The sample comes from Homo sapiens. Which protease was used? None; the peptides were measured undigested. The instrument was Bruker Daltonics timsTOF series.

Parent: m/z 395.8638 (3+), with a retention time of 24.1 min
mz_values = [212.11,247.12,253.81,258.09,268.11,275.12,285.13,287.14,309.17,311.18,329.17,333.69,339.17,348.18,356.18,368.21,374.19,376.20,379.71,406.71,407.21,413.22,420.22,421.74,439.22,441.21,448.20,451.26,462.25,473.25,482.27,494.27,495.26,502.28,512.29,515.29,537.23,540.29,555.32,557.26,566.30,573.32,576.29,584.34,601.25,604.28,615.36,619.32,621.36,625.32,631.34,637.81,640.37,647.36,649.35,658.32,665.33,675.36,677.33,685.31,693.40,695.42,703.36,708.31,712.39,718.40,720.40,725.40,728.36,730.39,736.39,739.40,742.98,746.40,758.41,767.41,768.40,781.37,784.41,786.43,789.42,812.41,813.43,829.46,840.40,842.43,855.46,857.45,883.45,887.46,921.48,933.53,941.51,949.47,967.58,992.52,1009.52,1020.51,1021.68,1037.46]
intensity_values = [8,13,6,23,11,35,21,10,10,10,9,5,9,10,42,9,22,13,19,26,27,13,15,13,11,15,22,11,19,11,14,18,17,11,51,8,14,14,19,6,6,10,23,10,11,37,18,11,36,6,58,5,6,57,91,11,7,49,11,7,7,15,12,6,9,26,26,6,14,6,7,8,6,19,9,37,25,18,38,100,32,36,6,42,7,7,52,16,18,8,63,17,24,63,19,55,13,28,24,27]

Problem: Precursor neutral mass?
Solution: 1184.570 Da = 3 × (m/z − 1.00728).

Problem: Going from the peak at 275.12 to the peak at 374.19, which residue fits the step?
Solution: Gap 99.07: valine (V), residue mass 99.07.

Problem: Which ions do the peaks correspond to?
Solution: y4 (537.23) | y6 +KF (812.41) | y6++ (406.71) | b2 +HH (275.12) | b3 +V (374.19) | b4 +K (502.28) | b5 +F (649.35) | b6 +H (786.43) | b7 +Y (949.47) | b8 +A (1020.51) | b3-H2O (356.18) | b5-H2O (631.34) | b6-H2O (768.40) | a2 (247.12) | a5 (621.36) | a6 (758.41) | a7 (921.48) | a8 (992.52) | internal KFH (413.22) | internal FHY (448.20) | internal HVKF (512.29) | internal KFHY (576.29) | y6++ iso1 (407.21)

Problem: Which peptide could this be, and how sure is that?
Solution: HHVKFHYAF (0.99)